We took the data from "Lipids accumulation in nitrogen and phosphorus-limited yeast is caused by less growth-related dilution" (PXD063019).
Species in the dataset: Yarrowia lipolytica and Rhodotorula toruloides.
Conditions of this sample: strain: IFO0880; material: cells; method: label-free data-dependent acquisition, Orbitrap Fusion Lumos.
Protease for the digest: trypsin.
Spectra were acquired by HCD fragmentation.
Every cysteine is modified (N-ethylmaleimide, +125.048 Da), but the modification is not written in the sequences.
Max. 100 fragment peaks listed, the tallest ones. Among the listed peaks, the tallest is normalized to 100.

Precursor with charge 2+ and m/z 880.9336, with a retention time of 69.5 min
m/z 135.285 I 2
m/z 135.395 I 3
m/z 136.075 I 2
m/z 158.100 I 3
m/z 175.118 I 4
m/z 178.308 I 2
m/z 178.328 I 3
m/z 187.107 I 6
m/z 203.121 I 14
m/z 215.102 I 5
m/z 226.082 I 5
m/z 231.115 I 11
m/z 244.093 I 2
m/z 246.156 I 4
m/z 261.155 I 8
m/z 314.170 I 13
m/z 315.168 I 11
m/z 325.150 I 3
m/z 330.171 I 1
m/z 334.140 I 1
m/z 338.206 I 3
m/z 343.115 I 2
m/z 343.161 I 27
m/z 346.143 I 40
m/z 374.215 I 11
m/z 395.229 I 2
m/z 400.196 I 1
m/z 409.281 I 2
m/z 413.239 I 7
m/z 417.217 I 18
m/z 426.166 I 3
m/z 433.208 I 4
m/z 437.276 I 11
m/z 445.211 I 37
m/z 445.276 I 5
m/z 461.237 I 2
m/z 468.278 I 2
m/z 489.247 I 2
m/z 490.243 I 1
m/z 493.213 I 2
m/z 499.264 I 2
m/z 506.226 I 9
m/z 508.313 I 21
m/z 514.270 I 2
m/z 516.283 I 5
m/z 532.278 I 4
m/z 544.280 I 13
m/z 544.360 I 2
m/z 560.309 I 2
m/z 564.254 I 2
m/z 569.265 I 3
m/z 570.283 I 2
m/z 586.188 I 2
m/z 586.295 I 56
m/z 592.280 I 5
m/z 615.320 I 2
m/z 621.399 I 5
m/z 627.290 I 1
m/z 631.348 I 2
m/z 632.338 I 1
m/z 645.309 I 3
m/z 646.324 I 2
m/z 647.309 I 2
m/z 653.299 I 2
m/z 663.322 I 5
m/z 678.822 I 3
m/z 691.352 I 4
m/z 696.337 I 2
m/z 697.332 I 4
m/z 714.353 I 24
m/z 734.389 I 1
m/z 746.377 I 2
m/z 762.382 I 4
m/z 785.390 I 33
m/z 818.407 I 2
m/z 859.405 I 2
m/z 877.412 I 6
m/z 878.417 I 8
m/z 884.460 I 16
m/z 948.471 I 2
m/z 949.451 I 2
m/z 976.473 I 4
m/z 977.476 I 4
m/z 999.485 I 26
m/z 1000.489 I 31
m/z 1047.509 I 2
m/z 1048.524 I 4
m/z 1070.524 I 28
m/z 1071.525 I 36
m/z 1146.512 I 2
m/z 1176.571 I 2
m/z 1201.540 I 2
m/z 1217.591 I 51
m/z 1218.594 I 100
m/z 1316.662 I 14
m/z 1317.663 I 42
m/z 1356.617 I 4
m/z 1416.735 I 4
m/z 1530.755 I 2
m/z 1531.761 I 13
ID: MVDVVFADVAQPDQAR
Chance of being right: 99%
Next best: none in contention
Modifications: none; Formula: C76H121N21O25S; Monoisotopic mass: 1759.8563 Da; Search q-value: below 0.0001
Annotation: 175.118 y1, 246.156 y2, 374.215 y3, 489.247 y4, 586.295 y5, 714.353 y6, 785.390 y7, 884.460 y8, 999.485 y9, 1070.524 y10, 1217.591 y11, 1316.662 y12, 1530.755 y14, 231.115 b2, 346.143 b3, 445.211 b4, 544.280 b5, 691.352 b6, 762.382 b7, 877.412 b8, 976.473 b9, 1047.509 b10, 569.265 y5-NH3, 696.337 y6-H2O, 697.332 y6-NH3, 859.405 b8-H2O, 203.121 a2, 417.217 a4, 516.283 a5, 734.389 a7, 187.107 internal-VD-CO, 215.102 internal-VD, 244.093 internal-DQ, 314.170 internal-VDV, 334.140 internal-FAD, 413.239 internal-VDVV, 433.208 internal-VFAD, 461.237 internal-DVVF, 977.476 b9 iso1, 1000.489 y9 iso1, 1071.525 y10 iso1